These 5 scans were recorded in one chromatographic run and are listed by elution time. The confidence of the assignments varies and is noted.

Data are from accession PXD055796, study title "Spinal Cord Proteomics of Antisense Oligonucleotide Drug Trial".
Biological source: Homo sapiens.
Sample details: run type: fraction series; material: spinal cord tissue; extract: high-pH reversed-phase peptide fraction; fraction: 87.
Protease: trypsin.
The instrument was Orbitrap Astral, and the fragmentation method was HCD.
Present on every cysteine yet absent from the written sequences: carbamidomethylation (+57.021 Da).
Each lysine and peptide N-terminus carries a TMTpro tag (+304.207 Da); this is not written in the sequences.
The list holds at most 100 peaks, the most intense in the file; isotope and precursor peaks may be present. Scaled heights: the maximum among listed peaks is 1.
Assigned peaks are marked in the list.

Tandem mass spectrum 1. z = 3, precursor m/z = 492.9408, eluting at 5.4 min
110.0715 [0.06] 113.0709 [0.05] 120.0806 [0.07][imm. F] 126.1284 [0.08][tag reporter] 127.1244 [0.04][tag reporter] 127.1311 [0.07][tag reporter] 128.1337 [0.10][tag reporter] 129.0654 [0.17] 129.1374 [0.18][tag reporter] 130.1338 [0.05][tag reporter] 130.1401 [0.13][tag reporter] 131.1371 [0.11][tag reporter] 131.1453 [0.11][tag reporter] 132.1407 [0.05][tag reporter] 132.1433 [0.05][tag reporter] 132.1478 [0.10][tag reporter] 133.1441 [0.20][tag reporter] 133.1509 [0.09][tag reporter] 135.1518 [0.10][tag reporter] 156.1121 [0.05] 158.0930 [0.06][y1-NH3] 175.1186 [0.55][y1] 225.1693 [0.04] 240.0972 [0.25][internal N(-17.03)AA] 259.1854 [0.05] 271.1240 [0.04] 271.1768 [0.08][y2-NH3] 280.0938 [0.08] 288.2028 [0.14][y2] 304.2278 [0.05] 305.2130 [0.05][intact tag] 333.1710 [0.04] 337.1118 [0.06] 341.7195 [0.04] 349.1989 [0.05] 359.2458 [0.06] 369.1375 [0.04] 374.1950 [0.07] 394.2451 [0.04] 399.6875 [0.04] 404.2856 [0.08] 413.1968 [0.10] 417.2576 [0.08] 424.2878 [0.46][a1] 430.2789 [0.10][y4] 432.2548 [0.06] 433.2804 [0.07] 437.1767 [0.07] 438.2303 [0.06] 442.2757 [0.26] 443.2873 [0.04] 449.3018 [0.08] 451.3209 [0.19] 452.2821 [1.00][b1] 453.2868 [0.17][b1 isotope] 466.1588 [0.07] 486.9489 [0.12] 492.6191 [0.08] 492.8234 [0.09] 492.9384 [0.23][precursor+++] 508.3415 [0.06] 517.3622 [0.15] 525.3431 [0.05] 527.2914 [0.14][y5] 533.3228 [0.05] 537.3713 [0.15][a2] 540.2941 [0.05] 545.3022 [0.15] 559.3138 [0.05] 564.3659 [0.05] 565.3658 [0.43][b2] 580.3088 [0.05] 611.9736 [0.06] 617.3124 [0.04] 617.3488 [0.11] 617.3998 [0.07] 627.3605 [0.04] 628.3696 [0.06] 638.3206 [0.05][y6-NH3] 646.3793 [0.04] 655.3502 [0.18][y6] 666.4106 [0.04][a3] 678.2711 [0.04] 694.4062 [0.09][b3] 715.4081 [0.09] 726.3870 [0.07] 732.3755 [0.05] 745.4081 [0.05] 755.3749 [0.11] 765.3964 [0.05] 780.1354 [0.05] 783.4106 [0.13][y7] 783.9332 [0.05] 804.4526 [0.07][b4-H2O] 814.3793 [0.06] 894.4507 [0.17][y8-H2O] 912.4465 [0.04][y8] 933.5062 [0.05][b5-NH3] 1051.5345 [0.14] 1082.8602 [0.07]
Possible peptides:
- FLEQQN(-17.03)AALR (75%)

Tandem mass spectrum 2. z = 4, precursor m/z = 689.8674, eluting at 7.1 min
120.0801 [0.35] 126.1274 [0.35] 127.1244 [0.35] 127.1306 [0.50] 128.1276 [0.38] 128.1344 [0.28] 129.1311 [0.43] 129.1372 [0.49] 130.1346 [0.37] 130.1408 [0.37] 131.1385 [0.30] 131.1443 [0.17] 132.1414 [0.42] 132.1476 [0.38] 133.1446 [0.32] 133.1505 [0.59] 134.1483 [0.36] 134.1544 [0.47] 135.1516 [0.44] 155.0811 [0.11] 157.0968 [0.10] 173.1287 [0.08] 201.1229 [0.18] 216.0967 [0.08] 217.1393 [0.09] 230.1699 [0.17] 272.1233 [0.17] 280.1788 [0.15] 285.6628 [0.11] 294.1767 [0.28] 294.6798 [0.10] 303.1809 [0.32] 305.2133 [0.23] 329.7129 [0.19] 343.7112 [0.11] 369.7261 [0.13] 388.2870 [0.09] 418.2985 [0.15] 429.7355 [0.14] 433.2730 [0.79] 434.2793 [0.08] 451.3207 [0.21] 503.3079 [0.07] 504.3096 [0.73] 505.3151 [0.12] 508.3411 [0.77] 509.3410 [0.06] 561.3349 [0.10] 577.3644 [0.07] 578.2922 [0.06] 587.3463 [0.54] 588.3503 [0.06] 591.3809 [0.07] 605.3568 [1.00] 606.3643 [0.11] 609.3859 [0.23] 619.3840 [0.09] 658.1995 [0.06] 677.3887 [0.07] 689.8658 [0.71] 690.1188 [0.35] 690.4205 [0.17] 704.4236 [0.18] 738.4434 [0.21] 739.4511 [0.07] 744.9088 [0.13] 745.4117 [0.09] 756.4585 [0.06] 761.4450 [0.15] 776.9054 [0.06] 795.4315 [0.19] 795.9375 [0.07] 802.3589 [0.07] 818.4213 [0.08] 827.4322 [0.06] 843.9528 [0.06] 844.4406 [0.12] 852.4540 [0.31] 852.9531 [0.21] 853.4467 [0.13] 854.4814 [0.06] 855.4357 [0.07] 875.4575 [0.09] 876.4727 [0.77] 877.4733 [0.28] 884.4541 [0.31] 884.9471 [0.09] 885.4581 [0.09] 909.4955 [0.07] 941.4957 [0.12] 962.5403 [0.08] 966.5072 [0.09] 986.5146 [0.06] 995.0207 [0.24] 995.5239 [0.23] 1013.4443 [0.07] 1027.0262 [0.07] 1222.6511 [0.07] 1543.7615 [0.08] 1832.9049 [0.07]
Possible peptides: none found

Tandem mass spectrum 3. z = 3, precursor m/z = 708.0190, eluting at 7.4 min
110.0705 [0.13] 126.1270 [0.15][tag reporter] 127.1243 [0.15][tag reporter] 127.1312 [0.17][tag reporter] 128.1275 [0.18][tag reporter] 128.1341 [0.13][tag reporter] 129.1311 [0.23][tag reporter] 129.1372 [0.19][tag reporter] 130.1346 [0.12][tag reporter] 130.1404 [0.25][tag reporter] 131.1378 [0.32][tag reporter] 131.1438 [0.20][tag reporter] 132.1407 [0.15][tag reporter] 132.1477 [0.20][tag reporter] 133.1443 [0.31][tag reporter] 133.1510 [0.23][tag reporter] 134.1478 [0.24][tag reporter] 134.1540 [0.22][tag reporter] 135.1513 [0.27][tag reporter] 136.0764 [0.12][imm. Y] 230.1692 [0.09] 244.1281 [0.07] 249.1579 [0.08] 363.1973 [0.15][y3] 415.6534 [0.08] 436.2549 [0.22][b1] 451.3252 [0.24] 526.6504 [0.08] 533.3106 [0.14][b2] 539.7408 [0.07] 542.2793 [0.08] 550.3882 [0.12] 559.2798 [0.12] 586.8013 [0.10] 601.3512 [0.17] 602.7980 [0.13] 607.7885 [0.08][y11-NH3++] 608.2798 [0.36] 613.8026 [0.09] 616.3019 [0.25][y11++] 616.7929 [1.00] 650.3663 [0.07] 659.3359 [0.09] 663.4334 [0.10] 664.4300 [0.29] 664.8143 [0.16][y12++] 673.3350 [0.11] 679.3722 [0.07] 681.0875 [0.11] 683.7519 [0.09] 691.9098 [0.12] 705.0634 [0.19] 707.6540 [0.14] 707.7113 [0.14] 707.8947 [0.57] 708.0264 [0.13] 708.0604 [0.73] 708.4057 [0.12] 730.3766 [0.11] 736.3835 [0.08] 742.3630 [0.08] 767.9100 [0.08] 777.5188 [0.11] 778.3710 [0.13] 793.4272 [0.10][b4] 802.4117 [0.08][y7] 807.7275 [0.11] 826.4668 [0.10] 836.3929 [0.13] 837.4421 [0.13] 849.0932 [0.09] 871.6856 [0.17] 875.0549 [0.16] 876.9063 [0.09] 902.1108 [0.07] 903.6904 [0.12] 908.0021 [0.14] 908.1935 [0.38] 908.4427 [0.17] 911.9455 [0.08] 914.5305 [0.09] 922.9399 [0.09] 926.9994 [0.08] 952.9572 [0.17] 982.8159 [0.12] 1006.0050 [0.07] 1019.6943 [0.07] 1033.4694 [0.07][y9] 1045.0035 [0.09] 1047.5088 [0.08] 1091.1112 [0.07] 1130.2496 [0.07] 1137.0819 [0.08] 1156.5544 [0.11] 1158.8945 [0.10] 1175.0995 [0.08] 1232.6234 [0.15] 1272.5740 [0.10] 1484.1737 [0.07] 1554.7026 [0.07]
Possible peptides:
- MPPYPPTCAPNLDSTR selected as M+1 (75%)

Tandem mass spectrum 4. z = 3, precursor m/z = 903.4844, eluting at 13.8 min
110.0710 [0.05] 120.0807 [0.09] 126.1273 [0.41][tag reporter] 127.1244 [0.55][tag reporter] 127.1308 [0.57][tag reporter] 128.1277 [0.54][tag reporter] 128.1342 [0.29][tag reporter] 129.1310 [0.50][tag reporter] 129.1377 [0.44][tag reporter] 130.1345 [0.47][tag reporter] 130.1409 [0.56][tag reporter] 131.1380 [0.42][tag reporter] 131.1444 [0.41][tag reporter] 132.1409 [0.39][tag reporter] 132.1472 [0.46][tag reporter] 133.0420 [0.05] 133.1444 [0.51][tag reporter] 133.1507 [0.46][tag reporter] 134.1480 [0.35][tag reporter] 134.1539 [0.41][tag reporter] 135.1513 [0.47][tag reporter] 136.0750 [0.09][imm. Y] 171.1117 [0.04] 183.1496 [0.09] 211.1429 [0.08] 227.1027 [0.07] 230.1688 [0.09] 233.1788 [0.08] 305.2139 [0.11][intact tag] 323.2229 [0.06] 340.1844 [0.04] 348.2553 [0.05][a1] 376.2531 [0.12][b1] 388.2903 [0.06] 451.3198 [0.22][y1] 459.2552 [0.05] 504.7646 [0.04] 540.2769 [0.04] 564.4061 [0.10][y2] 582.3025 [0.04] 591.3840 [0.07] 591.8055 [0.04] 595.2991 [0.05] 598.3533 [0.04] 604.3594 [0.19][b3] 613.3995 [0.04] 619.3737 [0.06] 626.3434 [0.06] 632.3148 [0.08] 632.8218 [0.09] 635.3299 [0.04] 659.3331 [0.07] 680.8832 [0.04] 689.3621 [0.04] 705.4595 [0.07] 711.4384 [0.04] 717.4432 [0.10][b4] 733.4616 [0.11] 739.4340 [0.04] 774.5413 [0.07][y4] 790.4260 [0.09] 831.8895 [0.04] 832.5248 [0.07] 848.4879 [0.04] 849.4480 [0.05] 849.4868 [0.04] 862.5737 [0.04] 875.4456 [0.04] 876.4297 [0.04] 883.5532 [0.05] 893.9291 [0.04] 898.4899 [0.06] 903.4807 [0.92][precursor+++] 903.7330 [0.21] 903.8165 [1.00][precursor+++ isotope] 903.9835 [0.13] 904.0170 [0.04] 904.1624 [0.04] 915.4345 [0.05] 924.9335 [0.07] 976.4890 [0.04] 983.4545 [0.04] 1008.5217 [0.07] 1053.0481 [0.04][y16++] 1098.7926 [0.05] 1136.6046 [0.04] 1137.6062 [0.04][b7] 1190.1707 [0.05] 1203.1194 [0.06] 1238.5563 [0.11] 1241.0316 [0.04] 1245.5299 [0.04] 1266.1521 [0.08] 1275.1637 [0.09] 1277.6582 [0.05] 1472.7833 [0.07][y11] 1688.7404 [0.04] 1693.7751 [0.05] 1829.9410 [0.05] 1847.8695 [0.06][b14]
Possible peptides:
- AIDIYEQVGTNAMDSPLLK, carrying a sodium ion in place of a proton (+21.982 Da) at an undetermined site (90%)

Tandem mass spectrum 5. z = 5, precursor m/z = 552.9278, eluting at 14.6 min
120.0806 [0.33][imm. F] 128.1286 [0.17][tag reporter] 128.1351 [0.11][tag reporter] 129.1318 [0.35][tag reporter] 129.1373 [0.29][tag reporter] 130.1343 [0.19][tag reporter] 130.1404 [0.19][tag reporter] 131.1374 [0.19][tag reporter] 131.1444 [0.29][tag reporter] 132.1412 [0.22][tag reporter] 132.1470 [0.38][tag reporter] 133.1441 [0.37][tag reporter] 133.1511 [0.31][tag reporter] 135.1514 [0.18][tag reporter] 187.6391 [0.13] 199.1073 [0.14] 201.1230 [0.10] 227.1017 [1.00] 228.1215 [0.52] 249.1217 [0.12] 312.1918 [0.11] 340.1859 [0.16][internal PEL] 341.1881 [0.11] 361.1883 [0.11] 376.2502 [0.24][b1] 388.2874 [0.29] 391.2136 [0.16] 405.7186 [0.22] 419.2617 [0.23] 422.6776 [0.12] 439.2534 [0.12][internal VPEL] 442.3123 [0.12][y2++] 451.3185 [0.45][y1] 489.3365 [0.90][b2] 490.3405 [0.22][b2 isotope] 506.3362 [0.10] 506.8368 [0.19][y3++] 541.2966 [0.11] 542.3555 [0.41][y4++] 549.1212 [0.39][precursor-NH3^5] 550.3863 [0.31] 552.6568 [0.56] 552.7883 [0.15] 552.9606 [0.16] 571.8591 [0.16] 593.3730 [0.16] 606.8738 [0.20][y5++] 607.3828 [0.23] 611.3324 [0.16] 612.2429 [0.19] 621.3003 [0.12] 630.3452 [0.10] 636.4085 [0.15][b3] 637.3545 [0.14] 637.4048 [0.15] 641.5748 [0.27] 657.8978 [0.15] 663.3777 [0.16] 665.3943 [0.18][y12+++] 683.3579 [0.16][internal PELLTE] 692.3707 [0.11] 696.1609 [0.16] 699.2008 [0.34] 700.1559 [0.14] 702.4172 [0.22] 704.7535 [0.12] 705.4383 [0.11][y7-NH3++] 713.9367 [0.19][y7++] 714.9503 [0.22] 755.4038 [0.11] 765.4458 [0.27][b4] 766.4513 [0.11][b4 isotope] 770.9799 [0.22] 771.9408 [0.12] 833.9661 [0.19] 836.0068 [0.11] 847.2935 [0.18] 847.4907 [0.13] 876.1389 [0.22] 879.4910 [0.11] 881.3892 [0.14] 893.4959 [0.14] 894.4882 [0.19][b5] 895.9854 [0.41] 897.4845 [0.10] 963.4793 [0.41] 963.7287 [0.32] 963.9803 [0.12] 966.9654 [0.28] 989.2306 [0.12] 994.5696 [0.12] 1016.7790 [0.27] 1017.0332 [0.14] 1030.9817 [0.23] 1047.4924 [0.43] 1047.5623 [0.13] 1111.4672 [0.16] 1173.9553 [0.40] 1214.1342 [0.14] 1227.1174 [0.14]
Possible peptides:
- ALFEEVPELLTEAEKK selected as M+2 (99%)
Modified residues: only the fixed ones; Calculated mass: 2757.5986 Da; Share of listed intensity explained: 38%; Order taken from the database: V6-L9, L10-T11